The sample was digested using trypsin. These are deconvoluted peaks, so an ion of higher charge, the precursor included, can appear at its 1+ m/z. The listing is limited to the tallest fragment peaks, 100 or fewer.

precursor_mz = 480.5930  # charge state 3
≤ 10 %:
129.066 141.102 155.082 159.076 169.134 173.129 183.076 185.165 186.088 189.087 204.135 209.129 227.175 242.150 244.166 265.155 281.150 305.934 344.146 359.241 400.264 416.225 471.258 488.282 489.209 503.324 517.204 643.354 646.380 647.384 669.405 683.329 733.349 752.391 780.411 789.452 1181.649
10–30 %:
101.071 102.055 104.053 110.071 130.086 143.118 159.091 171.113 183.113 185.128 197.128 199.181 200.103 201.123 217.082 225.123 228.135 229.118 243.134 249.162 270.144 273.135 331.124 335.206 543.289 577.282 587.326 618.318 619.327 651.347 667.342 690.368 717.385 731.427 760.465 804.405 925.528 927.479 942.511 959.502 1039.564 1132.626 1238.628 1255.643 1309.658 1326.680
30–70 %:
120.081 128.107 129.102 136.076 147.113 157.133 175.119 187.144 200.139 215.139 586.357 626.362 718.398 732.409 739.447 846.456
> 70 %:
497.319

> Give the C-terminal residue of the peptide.
R (arginine).

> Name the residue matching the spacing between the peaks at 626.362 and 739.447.
The gap amounts to 113.085; the matching residue is leucine or isoleucine (L/I) at residue mass 113.084.

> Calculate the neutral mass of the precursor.
From (m/z − 1.00728) × 3 we get 1438.757 Da.

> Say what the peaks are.
175.119 = y1+ +R | 400.264 = y3+ +PK | 497.319 = y4+ +P | 249.162 = y4++ | 626.362 = y5+ +E | 739.447 = y6+ +I | 925.528 = y7+ +W | 1039.564 = y8+ +N | 1255.643 = y10+ +SE | 1326.680 = y11+ +A | 185.128 = b2+ +IA | 1309.658 = y11-NH3+ | 157.133 = a2+ | 244.166 = a3+ | 331.124 = int(SEN) | 517.204 = int(SENW) | 102.055 = immonium E | 159.091 = immonium W

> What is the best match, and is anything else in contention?
IASENWIEPPKR - confident, 99%